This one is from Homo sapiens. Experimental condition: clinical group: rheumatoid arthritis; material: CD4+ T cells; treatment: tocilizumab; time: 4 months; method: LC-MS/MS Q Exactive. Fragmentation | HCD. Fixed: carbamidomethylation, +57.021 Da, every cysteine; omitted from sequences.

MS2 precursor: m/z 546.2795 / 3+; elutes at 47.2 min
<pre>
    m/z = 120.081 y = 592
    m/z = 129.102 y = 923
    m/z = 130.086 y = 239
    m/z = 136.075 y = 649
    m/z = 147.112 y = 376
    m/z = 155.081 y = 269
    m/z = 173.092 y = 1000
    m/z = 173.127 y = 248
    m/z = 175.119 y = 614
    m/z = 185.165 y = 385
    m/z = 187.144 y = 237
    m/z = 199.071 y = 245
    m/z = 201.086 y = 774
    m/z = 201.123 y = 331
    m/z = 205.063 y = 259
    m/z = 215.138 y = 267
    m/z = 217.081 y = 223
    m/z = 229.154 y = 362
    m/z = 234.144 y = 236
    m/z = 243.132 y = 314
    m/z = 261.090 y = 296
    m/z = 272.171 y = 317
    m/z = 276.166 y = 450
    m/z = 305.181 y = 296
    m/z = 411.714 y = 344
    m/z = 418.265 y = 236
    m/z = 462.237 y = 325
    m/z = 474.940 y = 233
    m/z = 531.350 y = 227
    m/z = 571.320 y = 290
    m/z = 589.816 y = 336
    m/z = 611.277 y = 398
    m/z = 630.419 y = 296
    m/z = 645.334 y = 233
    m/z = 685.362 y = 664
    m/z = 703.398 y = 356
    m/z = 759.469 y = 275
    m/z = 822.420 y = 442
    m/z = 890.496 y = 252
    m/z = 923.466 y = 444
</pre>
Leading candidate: ESLEAALTHNAEVPR, 99%
Formula: C69H113N21O25
Monoisotopic mass: 1635.8216 Da
Error: -3.0 ppm
Share of listed intensity explained: 29%
Cleavages seen: 8 of 14
From protein: Arf-GAP with coiled-coil, ANK repeat and PH domain-containing protein 1 (ACAP1, Q15027)
Location: 132-146
Residues whose order the peaks leave open: E1-S2, L3-E4, A5-L7, A11-V13
Marked peaks: 175.119 y1; 199.071 b2-H2O; 217.081 b2; 272.171 y2; 411.714 y7^2; 462.237 y8^2; 571.320 y5; 589.816 y11^2; 645.334 y12-H2O^2; 685.362 y6; 822.420 y7; 923.466 y8